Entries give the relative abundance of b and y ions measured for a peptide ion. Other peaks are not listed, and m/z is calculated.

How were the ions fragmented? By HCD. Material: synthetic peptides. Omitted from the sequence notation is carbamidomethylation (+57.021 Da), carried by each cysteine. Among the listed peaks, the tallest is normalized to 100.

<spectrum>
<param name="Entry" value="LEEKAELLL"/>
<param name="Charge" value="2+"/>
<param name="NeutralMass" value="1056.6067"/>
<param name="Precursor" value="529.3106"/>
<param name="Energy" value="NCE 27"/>
<m_z>132.1019 243.1339 245.1860 372.1765 407.2213 463.7633 571.3086 686.4447 700.3512 813.4352 815.4873 926.5193 944.5299</m_z>
<RelativeIntensity>41.99 27.00 28.00 4.00 12.00 13.00 7.00 4.00 15.00 100.00 32.01 60.01 18.99</RelativeIntensity>
<annotation>"y1" "b2" "y2" "b3" "b7 2+" "b8 2+" "b5" "y6" "b6" "b7" "y7" "b8" "y8"</annotation>
</spectrum>

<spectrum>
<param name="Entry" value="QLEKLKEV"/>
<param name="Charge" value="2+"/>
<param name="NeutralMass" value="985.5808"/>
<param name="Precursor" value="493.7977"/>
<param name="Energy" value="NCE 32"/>
<m_z>118.0863 242.1499 247.1288 308.7050 371.1925 373.2263 375.2238 429.7684 435.2582 488.3079 612.3715 616.4028 740.4665 745.4454 858.5295 869.5091</m_z>
<RelativeIntensity>50.93 32.74 21.81 3.64 7.28 10.91 83.64 20.00 94.53 49.10 30.91 58.20 5.45 100.00 29.10 14.55</RelativeIntensity>
<annotation>"y1" "b2" "y2" "y5 2+" "b3" "y6 2+" "y3" "y7 2+" "b7 2+" "y4" "b5" "y5" "b6" "y6" "y7" "b7"</annotation>
</spectrum>

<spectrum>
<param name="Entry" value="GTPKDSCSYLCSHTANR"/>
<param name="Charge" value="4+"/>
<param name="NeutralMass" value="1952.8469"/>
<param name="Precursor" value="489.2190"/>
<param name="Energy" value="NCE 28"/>
<m_z>159.0764 175.1190 289.1619 299.6564 343.1725 360.1990 374.5101 423.1878 461.2467 479.7298 561.2615 566.9156 593.9190 598.3056 599.2665 604.7775 684.7928 685.3376 728.3088 785.8223 833.3458 845.3683 849.8698 958.4523</m_z>
<RelativeIntensity>18.99 2.00 2.00 3.00 3.00 5.00 2.00 18.01 11.00 31.01 18.99 12.00 9.00 7.00 100.00 20.00 3.00 13.00 6.00 25.00 1.00 12.00 6.00 4.00</RelativeIntensity>
<annotation>"b2" "y1" "y2" "y5 2+" "y6 2+" "y3" "y9 3+" "y7 2+" "y4" "y8 2+" "y9 2+" "y14 3+" "b16 3+" "y5" "y15 3+" "y10 2+" "y11 2+" "y6" "y12 2+" "y13 2+" "b8" "y7" "y14 2+" "y8"</annotation>
</spectrum>

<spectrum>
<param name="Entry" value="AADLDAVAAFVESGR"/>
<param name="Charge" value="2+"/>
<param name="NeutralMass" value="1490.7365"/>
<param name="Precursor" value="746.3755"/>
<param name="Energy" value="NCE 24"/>
<m_z>143.0815 232.1404 258.1085 319.1725 371.1925 448.2150 486.2195 547.2834 557.2566 617.8250 656.3250 694.3519 727.3621 765.3890 798.3992 836.4261 935.4945 945.4677 1006.5316 1044.5360 1121.5586 1234.6426 1349.6696</m_z>
<RelativeIntensity>4.00 4.00 31.01 10.00 12.00 17.00 22.00 18.99 31.01 1.00 35.01 35.01 18.01 48.00 11.00 100.00 35.01 5.00 21.00 2.00 27.00 3.00 2.00</RelativeIntensity>
<annotation>"b2" "y2" "b3" "y3" "b4" "y4" "b5" "y5" "b6" "y12 2+" "b7" "y6" "b8" "y7" "b9" "y8" "y9" "b10" "y10" "b11" "y11" "y12" "y13"</annotation>
</spectrum>

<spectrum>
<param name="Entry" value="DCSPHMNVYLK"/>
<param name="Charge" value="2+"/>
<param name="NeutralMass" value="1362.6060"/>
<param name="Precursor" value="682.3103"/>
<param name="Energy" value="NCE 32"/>
<m_z>147.1128 260.1969 276.0649 363.0969 421.6496 423.2602 452.7391 471.1838 501.2655 522.3286 544.7815 597.2086 624.7968 636.3715 728.2491 767.4120 842.2920 904.4709 941.3604 1001.5237 1088.5558 1104.4237 1217.5078</m_z>
<RelativeIntensity>73.00 52.00 85.01 18.01 6.00 24.00 70.02 10.00 81.98 9.00 26.00 16.00 2.00 29.00 16.00 48.00 26.00 37.99 60.01 100.00 28.00 39.99 16.00</RelativeIntensity>
<annotation>"y1" "y2" "b2" "b3" "b7 2+" "y3" "y7 2+" "b8 2+" "y8 2+" "y4" "y9 2+" "b5" "y10 2+" "y5" "b6" "y6" "b7" "y7" "b8" "y8" "y9" "b9" "b10"</annotation>
</spectrum>

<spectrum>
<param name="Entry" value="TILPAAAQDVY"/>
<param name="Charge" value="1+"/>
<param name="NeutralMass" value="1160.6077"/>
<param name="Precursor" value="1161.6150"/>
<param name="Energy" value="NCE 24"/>
<m_z>215.1390 328.2231 425.2758 496.3130 524.2351 567.3501 595.2722 638.3872 666.3093 766.4457 834.3992 881.4727 947.4833 980.5411</m_z>
<RelativeIntensity>2.00 3.00 2.00 4.00 6.00 20.00 4.00 21.00 5.00 22.00 100.00 22.00 35.01 46.00</RelativeIntensity>
<annotation>"b2" "b3" "b4" "b5" "y4" "b6" "y5" "b7" "y6" "b8" "y8" "b9" "y9" "b10"</annotation>
</spectrum>

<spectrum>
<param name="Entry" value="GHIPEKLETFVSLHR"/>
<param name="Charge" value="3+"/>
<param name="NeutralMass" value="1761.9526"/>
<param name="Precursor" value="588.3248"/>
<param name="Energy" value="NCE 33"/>
<m_z>175.1190 195.0876 256.6506 306.1848 308.1717 312.1779 379.7190 388.2267 425.2619 430.2429 452.7480 503.2718 512.2939 534.2671 551.3062 611.3624 615.3537 662.3621 679.8750 728.4014 758.4308 784.9434 859.4785 904.4887 988.5211 1101.6051 1229.7001 1358.7427</m_z>
<RelativeIntensity>12.00 100.00 1.00 2.00 41.99 5.00 2.00 2.00 5.00 2.00 2.00 1.00 26.00 3.00 2.00 18.99 9.00 2.00 2.00 36.01 13.00 9.00 16.00 1.00 15.00 9.00 2.00 1.00</RelativeIntensity>
<annotation>"y1" "b2" "y4 2+" "y5 2+" "b3" "y2" "y6 2+" "b7 2+" "y3" "y7 2+" "b8 2+" "b9 2+" "y4" "b5" "y9 2+" "y5" "y10 2+" "b6" "y11 2+" "y12 2+" "y6" "y13 2+" "y7" "b8" "y8" "y9" "y10" "y11"</annotation>
</spectrum>